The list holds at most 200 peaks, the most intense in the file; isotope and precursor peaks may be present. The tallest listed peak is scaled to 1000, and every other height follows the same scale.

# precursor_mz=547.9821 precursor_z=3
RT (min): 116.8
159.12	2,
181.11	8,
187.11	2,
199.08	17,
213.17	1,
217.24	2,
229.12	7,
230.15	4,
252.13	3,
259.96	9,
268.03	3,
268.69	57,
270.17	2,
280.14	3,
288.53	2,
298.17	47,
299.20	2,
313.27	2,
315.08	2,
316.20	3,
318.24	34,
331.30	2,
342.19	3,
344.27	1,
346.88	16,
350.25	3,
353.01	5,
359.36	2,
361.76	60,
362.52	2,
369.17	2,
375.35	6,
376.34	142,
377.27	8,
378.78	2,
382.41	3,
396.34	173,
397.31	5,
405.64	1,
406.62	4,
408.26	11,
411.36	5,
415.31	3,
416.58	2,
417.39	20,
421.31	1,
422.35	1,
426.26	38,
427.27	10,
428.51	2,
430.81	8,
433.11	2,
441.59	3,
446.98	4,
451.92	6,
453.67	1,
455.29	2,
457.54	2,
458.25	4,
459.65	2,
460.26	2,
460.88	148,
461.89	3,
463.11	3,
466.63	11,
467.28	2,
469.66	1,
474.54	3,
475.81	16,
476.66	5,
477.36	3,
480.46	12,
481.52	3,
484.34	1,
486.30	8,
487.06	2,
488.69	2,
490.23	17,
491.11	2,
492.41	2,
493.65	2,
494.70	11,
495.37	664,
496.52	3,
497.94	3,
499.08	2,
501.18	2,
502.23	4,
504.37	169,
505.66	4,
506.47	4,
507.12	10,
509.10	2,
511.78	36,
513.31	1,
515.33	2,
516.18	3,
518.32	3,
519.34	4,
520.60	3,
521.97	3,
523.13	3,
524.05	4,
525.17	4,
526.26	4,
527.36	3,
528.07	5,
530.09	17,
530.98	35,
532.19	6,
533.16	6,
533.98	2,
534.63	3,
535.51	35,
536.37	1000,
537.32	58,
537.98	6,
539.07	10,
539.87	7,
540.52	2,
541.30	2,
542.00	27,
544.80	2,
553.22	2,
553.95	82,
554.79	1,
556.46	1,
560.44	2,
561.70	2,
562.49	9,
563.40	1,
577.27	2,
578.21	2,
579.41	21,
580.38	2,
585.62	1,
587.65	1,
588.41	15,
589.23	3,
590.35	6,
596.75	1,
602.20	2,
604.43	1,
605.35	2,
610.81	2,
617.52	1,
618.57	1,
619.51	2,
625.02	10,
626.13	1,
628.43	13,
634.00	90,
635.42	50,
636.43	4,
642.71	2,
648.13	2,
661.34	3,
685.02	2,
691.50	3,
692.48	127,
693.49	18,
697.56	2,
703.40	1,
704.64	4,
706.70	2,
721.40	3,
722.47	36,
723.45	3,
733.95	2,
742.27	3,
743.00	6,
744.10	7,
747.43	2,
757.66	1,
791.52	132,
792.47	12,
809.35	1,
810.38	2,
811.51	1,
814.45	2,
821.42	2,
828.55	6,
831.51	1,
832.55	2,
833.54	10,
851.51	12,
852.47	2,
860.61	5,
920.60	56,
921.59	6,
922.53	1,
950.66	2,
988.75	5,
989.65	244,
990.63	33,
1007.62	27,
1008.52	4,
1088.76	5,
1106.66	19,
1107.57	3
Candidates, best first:
1. [+229.1629]-SYVLVESVC[+57.0215]K[+229.1629]: 99%
Mods: a TMT 6/10/11-plex tag on the N-terminus, carbamidomethylation on C9 and a TMT 6/10/11-plex tag on K10 | Molecular formula: C68[13C]8H126N14[15N]2O21S | Mass error: +1.9 ppm | Share of listed intensity explained: 81% | Bonds covered: 7 of 9 | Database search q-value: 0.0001 | From protein: Midasin (MDN1, Q9NU22) | Position in protein: 301-310
Matched peaks: 536.37 is y(2), 495.37 is b(7)-H2O++, 989.65 is b(7)-H2O, 396.34 is b(5)++, 504.37 is b(7)++, 460.88 is b(6)++, 376.34 is y(1), 791.52 is b(5), 692.48 is b(4), 634.00 is b(9)++, 553.95 is b(8)++, 361.76 is y(4)++, 537.32 is y(2) isotope, 268.69 is y(2)++, 920.60 is b(6), 635.42 is y(3), 426.26 is y(5)++, 722.47 is y(4), 318.24 is y(3)++, 990.63 is b(7)-H2O isotope, 542.00 is precursor-H2O+++, 1007.62 is b(7), 579.41 is b(3), 417.39 is y(5)-H2O++, 693.49 is b(4) isotope, 792.47 is b(5) isotope, 377.27 is y(1) isotope, 921.59 is b(6) isotope, 1008.52 is b(7) isotope, 636.43 is y(3) isotope, 723.45 is y(4) isotope, 580.38 is b(3) isotope

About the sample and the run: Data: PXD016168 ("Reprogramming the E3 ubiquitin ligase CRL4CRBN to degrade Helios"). The sample derives from Homo sapiens. Conditions of this sample: run type: fraction series; strain: Jurkat; material: cells; health: T-cell acute lymphoblastic leukemia cell line; time: 4 hours; tmt channels: vehicle (DMSO) x3, ALV1 1 µM, ALV2 1 µM; fraction: 21. Proteins were cut into peptides with trypsin. The spectra come from Orbitrap Fusion Lumos, and fragmentation was by CID. Fragment masses are of low resolution, good to about 0.5 m/z.